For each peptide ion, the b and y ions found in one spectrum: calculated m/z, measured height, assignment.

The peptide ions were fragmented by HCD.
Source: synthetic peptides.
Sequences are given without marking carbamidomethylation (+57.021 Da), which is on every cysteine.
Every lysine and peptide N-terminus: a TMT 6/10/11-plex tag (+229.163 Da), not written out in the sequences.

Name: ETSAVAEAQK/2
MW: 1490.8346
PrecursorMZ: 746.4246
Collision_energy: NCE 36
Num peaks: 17
359.213 71 b1
376.276 78 y1
460.260 25 b2
504.334 40 y2
547.292 45 b3
575.371 82 y3
618.330 89 b4
704.414 56 y4
717.398 100 b5
775.451 99 y5
788.435 43 b6
874.520 23 y6
917.478 76 b7
945.557 20 y7
988.515 51 b8
1116.573 15 b9
1133.636 80 y9

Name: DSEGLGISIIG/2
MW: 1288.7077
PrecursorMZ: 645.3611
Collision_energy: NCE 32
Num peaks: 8
189.123 21 y2
561.272 7 b3
618.293 17 b4
731.377 65 b5
788.399 100 b6
901.483 36 b7
988.515 63 b8
1101.599 28 b9

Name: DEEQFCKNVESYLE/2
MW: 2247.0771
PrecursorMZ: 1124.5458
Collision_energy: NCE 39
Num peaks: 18
148.060 4 y1
261.145 9 y2
345.197 80 b1
474.240 48 b2
603.282 57 b3
698.353 30 b7^2
731.341 57 b4
755.374 100 b8^2
804.908 36 b9^2
869.430 66 b10^2
878.409 29 b5
912.946 40 b11^2
994.477 11 b12^2
1038.440 18 b6
1051.019 4 b13^2
1370.682 4 y9
1509.741 5 b8
1517.751 2 y10

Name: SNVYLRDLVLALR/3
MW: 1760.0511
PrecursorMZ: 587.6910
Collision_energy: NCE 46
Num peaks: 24
175.119 100 y1
288.203 8 y2
317.202 10 b1
359.240 13 y3
431.245 46 b2
472.324 17 y4
478.306 1 y8^2
481.785 4 b6^2
530.314 47 b3
534.848 2 y9^2
539.298 35 b7^2
571.393 11 y5
595.840 18 b8^2
616.380 2 y10^2
645.374 21 b9^2
665.914 1 y11^2
684.477 17 y6
693.377 19 b4
701.916 11 b10^2
722.935 2 y12^2
737.435 5 b11^2
793.977 2 b12^2
799.504 11 y7
806.461 5 b5